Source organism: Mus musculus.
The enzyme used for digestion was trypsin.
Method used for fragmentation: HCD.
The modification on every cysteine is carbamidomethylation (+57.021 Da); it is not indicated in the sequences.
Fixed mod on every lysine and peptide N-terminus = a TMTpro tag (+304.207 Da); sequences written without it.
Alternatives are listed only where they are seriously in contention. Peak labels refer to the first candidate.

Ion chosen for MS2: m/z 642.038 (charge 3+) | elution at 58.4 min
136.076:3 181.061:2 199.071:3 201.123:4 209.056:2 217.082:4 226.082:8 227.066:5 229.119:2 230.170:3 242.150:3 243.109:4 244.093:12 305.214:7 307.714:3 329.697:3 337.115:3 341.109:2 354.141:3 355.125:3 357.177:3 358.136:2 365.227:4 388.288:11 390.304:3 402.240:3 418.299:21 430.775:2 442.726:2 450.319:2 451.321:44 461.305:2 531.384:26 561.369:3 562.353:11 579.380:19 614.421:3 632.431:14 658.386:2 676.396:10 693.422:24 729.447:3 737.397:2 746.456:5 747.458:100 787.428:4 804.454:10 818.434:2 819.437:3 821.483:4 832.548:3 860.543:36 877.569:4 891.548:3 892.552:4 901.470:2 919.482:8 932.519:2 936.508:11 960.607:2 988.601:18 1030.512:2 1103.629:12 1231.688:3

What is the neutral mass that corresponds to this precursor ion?
1923.092 Da, where the mass equals 3 times (m/z − 1.00728).

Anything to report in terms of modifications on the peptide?
No, nothing to report.

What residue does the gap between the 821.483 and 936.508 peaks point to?
Difference 115.025, in line with aspartate (D) (residue mass 115.027).

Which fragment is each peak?
451.321 (y1 +K), 579.380 (y2 +Q), 693.422 (y3 +N), 821.483 (y4 +Q), 936.508 (y5 +D), 418.299 (b1 +L), 531.384 (b2 +I), 632.431 (b3 +T), 747.458 (b4 +D), 860.543 (b5 +L), 988.601 (b6 +Q), 1103.629 (b7 +D), 1231.688 (b8 +Q), 561.369 (y2-18), 562.353 (y2-17), 676.396 (y3-17), 804.454 (y4-17), 919.482 (y5-17), 614.421 (b3-18), 729.447 (b4-18), 390.304 (a1), 832.548 (a5), 960.607 (a6), 199.071 (internal TD-18), 201.123 (internal DL-28), 217.082 (internal TD), 229.119 (internal DL), 242.150 (internal LQ), 243.109 (internal QN), 244.093 (internal QD), 357.177 (internal DLQ), 358.136 (internal DQN), 305.214 (whole tag)

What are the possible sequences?
LITDLQDQNQK (confidence 99%)

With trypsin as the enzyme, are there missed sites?
None present.